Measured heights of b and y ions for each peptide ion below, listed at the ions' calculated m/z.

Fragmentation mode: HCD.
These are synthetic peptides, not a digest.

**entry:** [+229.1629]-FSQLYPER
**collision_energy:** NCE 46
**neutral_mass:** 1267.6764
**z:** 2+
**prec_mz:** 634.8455
{175.119, 0.830} (y1)
{304.162, 0.030} (y2)
{377.239, 0.270} (b1)
{401.214, 0.260} (y3)
{464.271, 0.370} (b2)
{592.329, 1.000} (b3)
{705.413, 0.290} (b4)
{805.420, 0.030} (y6)
{868.477, 0.050} (b5)
{892.452, 0.090} (y7)
$$$$

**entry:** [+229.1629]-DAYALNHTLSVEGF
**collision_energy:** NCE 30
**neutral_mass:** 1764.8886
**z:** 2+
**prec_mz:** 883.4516
{166.086, 0.075} (y1)
{345.197, 0.224} (b1)
{352.150, 0.045} (y3)
{416.234, 0.060} (b2)
{507.764, 0.492} (b7++)
{558.288, 1.000} (b8++)
{558.788, 0.403} (y10++)
{579.298, 0.104} (b3)
{614.830, 0.567} (b9++)
{650.335, 0.194} (b4)
{651.335, 0.060} (y6)
{658.346, 0.836} (b10++)
{707.880, 0.090} (b11++)
{763.419, 0.373} (b5)
{772.401, 0.806} (b12++)
{877.462, 0.522} (b6)
{889.441, 0.045} (y8)
{1014.521, 0.209} (b7)
{1115.568, 0.075} (b8)
{1116.568, 0.045} (y10)
$$$$

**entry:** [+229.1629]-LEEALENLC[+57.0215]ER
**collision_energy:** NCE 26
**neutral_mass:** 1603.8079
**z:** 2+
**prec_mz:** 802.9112
{175.119, 0.110} (y1)
{304.162, 0.010} (y2)
{343.254, 1.000} (b1)
{464.192, 0.010} (y3)
{472.297, 0.070} (b2)
{601.339, 0.070} (b3)
{672.377, 0.040} (b4)
{691.319, 0.070} (y5)
{785.461, 0.070} (b5)
{820.362, 0.030} (y6)
{914.503, 0.090} (b6)
{933.446, 0.030} (y7)
{1004.483, 0.060} (y8)
{1028.546, 0.050} (b7)
{1133.526, 0.060} (y9)
{1141.630, 0.050} (b8)
{1301.661, 0.020} (b9)
{1430.703, 0.060} (b10)
$$$$

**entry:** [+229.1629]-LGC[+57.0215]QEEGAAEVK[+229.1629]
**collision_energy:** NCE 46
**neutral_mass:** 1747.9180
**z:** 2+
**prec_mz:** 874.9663
{343.254, 0.800} (b1)
{376.276, 1.000} (y1)
{400.276, 0.490} (b2)
{475.344, 0.600} (y2)
{560.306, 0.580} (b3)
{604.387, 0.230} (y3)
{675.424, 0.150} (y4)
{688.365, 0.450} (b4)
{746.461, 0.050} (y5)
{803.482, 0.140} (y6)
{817.408, 0.500} (b5)
{946.450, 0.270} (b6)
{1003.472, 0.470} (b7)
{1074.509, 0.290} (b8)
{1145.546, 0.150} (b9)
{1274.588, 0.090} (b10)
$$$$

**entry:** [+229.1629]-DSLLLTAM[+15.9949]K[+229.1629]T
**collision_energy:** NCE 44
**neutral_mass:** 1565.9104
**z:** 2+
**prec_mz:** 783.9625
{345.197, 0.700} (b1)
{432.229, 0.950} (b2)
{477.323, 0.190} (y2)
{545.313, 1.000} (b3)
{658.397, 0.720} (b4)
{771.481, 0.270} (b5)
{872.529, 0.100} (b6)
{943.566, 0.040} (b7)
$$$$

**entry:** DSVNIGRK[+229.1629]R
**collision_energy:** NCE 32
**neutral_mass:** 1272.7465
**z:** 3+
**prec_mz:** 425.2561
{175.119, 0.439} (y1)
{203.066, 0.220} (b2)
{373.253, 0.297} (y4++)
{429.795, 0.209} (y5++)
{486.817, 1.000} (y6++)
{536.351, 0.407} (y7++)
{550.325, 0.121} (b8++)
{579.867, 0.121} (y8++)
$$$$

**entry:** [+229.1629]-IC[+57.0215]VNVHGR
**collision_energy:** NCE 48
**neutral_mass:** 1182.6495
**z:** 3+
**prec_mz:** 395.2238
{175.119, 0.480} (y1)
{185.103, 0.160} (y3++)
{232.140, 0.520} (y2)
{343.254, 1.000} (b1)
{369.199, 0.280} (y3)
{468.268, 0.080} (y4)
{503.285, 0.590} (b2)
{505.276, 0.030} (b7++)
{582.311, 0.040} (y5)
{602.353, 0.050} (b3)
{716.396, 0.030} (b4)
$$$$

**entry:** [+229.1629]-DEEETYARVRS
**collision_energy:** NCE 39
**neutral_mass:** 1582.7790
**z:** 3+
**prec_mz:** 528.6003
{106.050, 0.030} (y1)
{262.151, 0.070} (y2)
{294.682, 0.030} (y5++)
{345.197, 0.300} (b1)
{361.219, 0.180} (y3)
{376.214, 0.060} (y6++)
{426.738, 0.600} (y7++)
{474.240, 0.610} (b2)
{491.259, 0.270} (y8++)
{555.781, 0.170} (y9++)
{603.282, 1.000} (b3)
{612.291, 0.180} (b8++)
{620.302, 0.390} (y10++)
{661.825, 0.140} (b9++)
{732.325, 0.740} (b4)
{833.373, 0.300} (b5)
{996.436, 0.030} (b6)
$$$$

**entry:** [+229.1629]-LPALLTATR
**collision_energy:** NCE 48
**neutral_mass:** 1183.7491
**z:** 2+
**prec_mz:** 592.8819
{175.119, 0.910} (y1)
{276.167, 0.140} (y2)
{343.254, 1.000} (b1)
{347.204, 0.150} (y3)
{440.307, 0.110} (b2)
{448.251, 0.190} (y4)
{511.344, 0.730} (b3)
{561.336, 0.150} (y5)
{624.428, 0.770} (b4)
{674.420, 0.130} (y6)
{737.512, 0.150} (b5)
{745.457, 0.140} (y7)
{838.560, 0.040} (b6)
{842.509, 0.690} (y8)
$$$$

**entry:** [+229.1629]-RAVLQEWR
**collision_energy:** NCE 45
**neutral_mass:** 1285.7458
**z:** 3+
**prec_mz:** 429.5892
{175.119, 1.000} (y1)
{193.639, 0.710} (b1++)
{229.158, 0.220} (b2++)
{278.692, 0.170} (b3++)
{335.234, 0.120} (b4++)
{361.198, 0.840} (y2)
{386.271, 0.140} (b1)
{399.263, 0.210} (b5++)
{457.308, 0.090} (b2)
{463.785, 0.020} (b6++)
{490.241, 0.140} (y3)
{556.377, 0.140} (b3)
{618.299, 0.180} (y4)
{669.461, 0.140} (b4)
{731.383, 0.120} (y5)
{797.519, 0.050} (b5)
{830.452, 0.050} (y6)
{901.489, 0.070} (y7)
$$$$

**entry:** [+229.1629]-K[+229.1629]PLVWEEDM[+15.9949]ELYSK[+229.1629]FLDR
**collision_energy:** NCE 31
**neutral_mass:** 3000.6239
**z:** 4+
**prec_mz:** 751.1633
{175.119, 0.824} (y1)
{290.146, 0.059} (y2)
{294.218, 0.765} (b1++)
{399.286, 0.294} (b3++)
{448.820, 0.765} (b4++)
{497.798, 0.118} (y6++)
{541.860, 0.235} (b5++)
{550.298, 0.059} (y4)
{579.329, 0.118} (y7++)
{587.428, 0.294} (b1)
{606.381, 0.471} (b6++)
{635.871, 0.235} (y8++)
{670.903, 0.235} (b7++)
{700.393, 0.118} (y9++)
{728.416, 1.000} (b8++)
{773.910, 0.353} (y10++)
{801.934, 0.059} (b9++)
{805.742, 0.059} (y17+++)
{831.424, 0.118} (y11++)
{866.455, 0.235} (b10++)
{895.945, 0.235} (y12++)
{943.178, 0.412} (b17+++)
{960.467, 0.235} (y13++)
{1053.506, 0.353} (y14++)
{1103.040, 0.118} (y15++)
{1208.109, 0.294} (y17++)
$$$$

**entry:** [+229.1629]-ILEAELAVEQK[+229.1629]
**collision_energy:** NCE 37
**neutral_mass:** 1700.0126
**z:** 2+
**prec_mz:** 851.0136
{343.254, 1.000} (b1)
{376.276, 0.520} (y1)
{456.338, 0.490} (b2)
{504.334, 0.580} (y2)
{585.381, 0.720} (b3)
{633.377, 0.560} (y3)
{656.418, 0.390} (b4)
{732.445, 0.380} (y4)
{785.461, 0.890} (b5)
{803.482, 0.450} (y5)
{898.545, 0.560} (b6)
{916.567, 0.310} (y6)
{969.582, 0.610} (b7)
{1045.609, 0.200} (y7)
{1068.650, 0.280} (b8)
{1116.646, 0.280} (y8)
{1197.693, 0.170} (b9)
{1245.689, 0.200} (y9)
{1325.751, 0.050} (b10)
{1358.773, 0.280} (y10)
$$$$

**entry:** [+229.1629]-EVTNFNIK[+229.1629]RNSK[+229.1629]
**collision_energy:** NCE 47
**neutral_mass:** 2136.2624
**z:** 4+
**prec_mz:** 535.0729
{359.213, 1.000} (b1)
{364.241, 0.020} (y5+++)
{367.230, 0.070} (y4++)
{376.276, 0.250} (y1)
{401.936, 0.020} (y6+++)
{458.281, 0.650} (b2)
{463.308, 0.260} (y2)
{488.973, 0.030} (y8+++)
{520.980, 0.030} (b9+++)
{526.988, 0.020} (y9+++)
{545.858, 0.030} (y5++)
{558.995, 0.020} (b10+++)
{559.329, 0.420} (b3)
{560.670, 0.040} (y10+++)
{577.351, 0.260} (y3)
{588.005, 0.020} (b11+++)
{593.693, 0.090} (y11+++)
{602.401, 0.030} (y6++)
{659.422, 0.030} (y7++)
{673.372, 0.490} (b4)
{702.916, 0.060} (b8++)
{732.956, 0.040} (y8++)
{733.452, 0.050} (y4)
{789.978, 0.050} (y9++)
{820.440, 0.130} (b5)
{840.501, 0.070} (y10++)
{890.036, 0.050} (y11++)
{934.483, 0.130} (b6)
{1047.567, 0.040} (b7)
$$$$